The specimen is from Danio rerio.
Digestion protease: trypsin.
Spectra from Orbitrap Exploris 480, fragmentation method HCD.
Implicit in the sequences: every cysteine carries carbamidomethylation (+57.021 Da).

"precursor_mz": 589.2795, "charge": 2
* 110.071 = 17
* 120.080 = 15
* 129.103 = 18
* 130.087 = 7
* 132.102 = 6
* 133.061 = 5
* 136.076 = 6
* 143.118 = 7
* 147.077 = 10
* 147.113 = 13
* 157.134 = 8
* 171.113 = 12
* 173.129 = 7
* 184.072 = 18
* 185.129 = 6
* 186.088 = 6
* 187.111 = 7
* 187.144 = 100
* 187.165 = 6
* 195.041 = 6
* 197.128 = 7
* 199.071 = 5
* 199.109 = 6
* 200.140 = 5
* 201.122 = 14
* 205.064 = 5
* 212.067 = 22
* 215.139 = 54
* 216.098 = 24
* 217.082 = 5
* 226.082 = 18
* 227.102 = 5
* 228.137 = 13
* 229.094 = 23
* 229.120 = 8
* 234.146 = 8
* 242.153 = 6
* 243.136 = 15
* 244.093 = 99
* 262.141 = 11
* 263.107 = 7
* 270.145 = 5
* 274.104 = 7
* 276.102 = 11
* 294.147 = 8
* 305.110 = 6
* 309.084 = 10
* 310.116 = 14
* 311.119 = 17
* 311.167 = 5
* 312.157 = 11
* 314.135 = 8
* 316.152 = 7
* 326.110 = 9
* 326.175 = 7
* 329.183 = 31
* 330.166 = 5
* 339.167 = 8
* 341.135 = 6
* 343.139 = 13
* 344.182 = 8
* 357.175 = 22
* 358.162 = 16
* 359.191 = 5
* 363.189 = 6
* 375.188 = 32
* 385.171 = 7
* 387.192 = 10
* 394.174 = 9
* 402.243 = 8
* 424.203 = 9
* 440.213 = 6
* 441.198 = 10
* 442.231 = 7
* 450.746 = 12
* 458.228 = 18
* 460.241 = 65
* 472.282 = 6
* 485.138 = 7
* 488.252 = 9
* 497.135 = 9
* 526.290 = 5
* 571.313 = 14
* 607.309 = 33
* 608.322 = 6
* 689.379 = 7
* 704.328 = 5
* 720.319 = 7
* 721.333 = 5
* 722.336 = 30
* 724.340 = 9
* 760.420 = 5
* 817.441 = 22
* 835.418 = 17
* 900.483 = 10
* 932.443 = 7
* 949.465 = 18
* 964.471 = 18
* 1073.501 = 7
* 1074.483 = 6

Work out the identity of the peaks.
- 120.080: imm F
- 129.103: y1-H2O
- 130.087: y1-NH3
- 147.113: y1
- 212.067: b2-NH3
- 229.094: b2
- 262.141: y2
- 314.135: int. PTD
- 326.110: b3-NH3
- 343.139: b3
- 363.189: y3
- 442.231: y4-H2O
- 460.241: y4
- 607.309: y5
- 704.328: y6-H2O
- 722.336: y6
- 835.418: y7
- 932.443: y8-NH3
- 949.465: y8

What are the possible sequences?
NNNLDFPTDK, confident